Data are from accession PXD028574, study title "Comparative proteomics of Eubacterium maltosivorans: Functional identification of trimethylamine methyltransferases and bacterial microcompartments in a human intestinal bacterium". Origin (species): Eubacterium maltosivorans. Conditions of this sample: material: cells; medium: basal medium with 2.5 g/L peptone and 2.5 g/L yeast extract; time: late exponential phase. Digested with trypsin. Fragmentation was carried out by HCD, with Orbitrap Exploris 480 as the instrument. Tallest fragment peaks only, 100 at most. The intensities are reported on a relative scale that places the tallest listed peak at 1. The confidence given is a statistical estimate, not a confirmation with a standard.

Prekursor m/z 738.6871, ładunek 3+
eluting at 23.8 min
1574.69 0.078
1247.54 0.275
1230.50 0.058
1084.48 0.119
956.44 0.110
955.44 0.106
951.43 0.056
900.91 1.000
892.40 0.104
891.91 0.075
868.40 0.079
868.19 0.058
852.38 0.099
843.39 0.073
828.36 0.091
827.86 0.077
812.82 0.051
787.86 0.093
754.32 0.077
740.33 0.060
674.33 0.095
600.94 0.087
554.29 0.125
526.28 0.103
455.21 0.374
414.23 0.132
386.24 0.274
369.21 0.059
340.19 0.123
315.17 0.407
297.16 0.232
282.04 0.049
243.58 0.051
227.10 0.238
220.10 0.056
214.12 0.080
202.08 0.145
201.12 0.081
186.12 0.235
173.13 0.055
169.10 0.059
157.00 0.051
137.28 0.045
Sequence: LSNVPELDVYESGHENHFK
Confidence in the match: almost certain
Lower-ranked matches: none
PTMs: none
Formula: C98H144N26O33
Calculated monoisotopic mass: 2213.0389 Da
Error: +0.3 ppm
Share of listed intensity explained: 79%
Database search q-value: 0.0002
Species: Eubacterium maltosivorans
Peak assignments: a2 at 173.13 | int. NV-CO at 186.12 | b2 at 201.12 | int. SN at 202.08 | int. NV at 214.12 | int. PE at 227.10 | b3-H2O at 297.16 | b3 at 315.17 | int. PEL at 340.19 | a4 at 386.24 | b4 at 414.23 | int. PELD at 455.21 | y5 at 674.33 | y13++ at 787.86 | y14-H2O++ at 843.39 | y14++ at 852.38 | y7 at 868.40 | y15-H2O++ at 891.91 | b16++ at 892.40 | y15++ at 900.91 | y8 at 955.44 | y8 13C at 956.44 | y9 at 1084.48 | y10-NH3 at 1230.50 | y10 at 1247.54